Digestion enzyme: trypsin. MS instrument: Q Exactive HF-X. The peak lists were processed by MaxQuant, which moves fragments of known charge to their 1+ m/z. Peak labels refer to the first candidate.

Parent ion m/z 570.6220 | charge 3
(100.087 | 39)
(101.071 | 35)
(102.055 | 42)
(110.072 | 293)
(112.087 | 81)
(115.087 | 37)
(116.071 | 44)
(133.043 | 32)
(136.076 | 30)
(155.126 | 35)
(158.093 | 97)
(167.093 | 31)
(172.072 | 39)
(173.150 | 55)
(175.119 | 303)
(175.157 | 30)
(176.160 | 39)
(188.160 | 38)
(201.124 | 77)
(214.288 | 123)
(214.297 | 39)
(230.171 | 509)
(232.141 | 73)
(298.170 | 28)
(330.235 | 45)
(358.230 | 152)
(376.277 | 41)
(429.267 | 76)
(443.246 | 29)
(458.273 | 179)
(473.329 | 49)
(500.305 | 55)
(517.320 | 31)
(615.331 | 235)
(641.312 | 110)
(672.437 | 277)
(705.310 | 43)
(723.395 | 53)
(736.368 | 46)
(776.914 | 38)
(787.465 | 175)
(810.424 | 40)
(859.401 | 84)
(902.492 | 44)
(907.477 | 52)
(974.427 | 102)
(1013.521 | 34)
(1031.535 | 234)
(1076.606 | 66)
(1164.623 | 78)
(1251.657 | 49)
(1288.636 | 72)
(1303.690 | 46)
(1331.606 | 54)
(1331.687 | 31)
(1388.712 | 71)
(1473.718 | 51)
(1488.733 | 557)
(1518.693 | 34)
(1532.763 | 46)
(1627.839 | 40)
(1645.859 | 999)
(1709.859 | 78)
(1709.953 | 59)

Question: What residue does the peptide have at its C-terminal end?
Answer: Arginine, i.e. R.

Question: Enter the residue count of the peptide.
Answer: 11 residues long.

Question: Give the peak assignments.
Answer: y1 (175.12); b1 (358.23); b2 (429.27); b3 (500.31); b4 (615.33); b6 (859.40); b7 (974.43); b8 (1331.69); b9 (1388.71); y1-17 (158.09); y4-64 (672.44); y5-64 (787.47); y6-64 (902.49); y7-64 (1031.54); y10-64 (1288.64); a1 (330.24); a8 (1303.69); prec (1709.86); Q immonium (101.07); E immonium (102.06); R-17 immonium (112.09); tag ion (230.17)

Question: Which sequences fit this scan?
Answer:
  [TMT6plex]-QAADEDDK[TMT6plex]GM[Oxidation]R (confident, 99%)

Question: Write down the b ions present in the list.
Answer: b1, b2, b3, b4, b6, b7, b8 and b9.

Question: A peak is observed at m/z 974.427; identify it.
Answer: The m/z 974.427 peak is b7, meaning the first 7 residues (QAADEDD), charge 1+.